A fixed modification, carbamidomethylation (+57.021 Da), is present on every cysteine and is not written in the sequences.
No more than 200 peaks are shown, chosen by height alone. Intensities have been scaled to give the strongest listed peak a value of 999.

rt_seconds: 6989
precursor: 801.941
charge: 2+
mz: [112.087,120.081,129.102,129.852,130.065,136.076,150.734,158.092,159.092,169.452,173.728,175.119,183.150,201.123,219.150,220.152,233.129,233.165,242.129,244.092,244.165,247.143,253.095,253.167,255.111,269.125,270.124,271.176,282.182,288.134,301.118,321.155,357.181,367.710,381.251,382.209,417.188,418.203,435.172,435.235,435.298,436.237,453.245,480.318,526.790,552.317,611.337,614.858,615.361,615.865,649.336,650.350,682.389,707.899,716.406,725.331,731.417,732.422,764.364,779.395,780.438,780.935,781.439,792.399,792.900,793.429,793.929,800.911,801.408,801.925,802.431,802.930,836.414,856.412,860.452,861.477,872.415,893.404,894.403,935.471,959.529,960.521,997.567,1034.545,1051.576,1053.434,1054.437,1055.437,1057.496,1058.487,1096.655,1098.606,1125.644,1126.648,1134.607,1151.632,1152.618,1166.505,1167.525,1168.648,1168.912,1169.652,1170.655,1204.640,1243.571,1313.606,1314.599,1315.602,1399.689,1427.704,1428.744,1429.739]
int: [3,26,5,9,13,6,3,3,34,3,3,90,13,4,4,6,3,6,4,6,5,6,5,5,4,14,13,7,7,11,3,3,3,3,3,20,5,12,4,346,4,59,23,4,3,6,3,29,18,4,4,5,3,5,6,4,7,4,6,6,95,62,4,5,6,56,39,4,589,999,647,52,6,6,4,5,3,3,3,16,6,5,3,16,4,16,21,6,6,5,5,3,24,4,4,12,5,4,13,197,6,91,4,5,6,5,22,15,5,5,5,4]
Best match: [+43.0058]-GAPLAVVVFRDPYR
Assignment confidence: high, 85%
Other possibilities: something unlisted [very low, 15%]
PTMs: carbamylation on the N-terminus | Theoretical neutral mass: 1601.8678 Da | Backbone bonds with an ion: 7 of 13 | From protein: Large ribosomal subunit protein uL2 (NEMVEDRAFT_v1g234970, A7S5T9) | Position in protein: 55-68 | Taxon: Nematostella vectensis | Neutral mass: 1601.867 Da
Peak assignments:
imm. R-NH3	112.087
imm. F	120.081
imm. Y	136.076
y1-NH3	158.092
y1	175.119
int VF-CO	219.150
int VF	247.143
b3	269.125
int APL	282.182
y2-NH3	321.155
int PLAV	381.251
b4	382.209
y3-NH3	418.203
y3	435.235
y3 isotope	436.237
b5	453.245
int PLAVV	480.318
b6	552.317
y10++	611.337
y12-NH3++	707.899
y12++	716.406
p-NH3++	793.429
p-NH3++ isotope	793.929
y6-NH3	836.414
y7-NH3	935.471
y8-NH3	1034.545
y8	1051.576
b11-NH3	1151.632
b11	1168.648
b11 isotope	1169.652
b11 2nd isotope	1170.655
y10-NH3	1204.640

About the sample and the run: The sample analysed here came from Nematostella vectensis. The enzyme used for digestion was trypsin. Mass spectrometer: Q Exactive. Fragmentation method: HCD.